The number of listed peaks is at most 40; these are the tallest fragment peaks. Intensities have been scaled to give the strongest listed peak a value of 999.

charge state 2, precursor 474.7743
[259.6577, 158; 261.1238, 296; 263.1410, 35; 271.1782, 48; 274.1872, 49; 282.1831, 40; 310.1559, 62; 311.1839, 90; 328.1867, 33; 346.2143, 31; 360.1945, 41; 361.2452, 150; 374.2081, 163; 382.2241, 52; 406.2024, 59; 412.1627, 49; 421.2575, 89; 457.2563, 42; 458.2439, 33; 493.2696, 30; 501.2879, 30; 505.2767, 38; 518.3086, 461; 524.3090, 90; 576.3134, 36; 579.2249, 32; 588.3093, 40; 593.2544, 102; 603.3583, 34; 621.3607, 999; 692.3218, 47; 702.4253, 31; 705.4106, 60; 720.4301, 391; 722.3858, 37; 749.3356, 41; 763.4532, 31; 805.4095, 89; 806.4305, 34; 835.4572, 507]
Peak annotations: 361.2452 (y3), 524.3090 (y4), 621.3607 (y5), 311.1839 (y5(2+)), 720.4301 (y6), 835.4572 (y7), 328.1867 (b3), 588.3093 (b5), 702.4253 (y6-18), 261.1238 (internal PY), 360.1945 (internal VPY), 374.2081 (internal PYI)
Assignment: IDVPYITK (99%)
Molecular formula: C45H73N9O13 | Calculated monoisotopic mass: 947.5328 Da | Mass error: +1.3 ppm | Bonds covered: 5 of 7 | Measured neutral mass: 947.534 Da | Stretches of unproven order: I6-K8

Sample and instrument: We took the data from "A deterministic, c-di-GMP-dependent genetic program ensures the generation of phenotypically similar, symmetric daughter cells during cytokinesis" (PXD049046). The biological material was derived from Myxococcus xanthus. Sample conditions: material: cells; treatment: biotin 100 µM and cephalexin 35 µg/ml; time: 4 h; medium: 1% CTT liquid medium; extract: streptavidin enrichment of biotinylated proteins, on-bead tryptic digest. Proteolysis was carried out with trypsin. Acquisition: HCD on Orbitrap Exploris 480.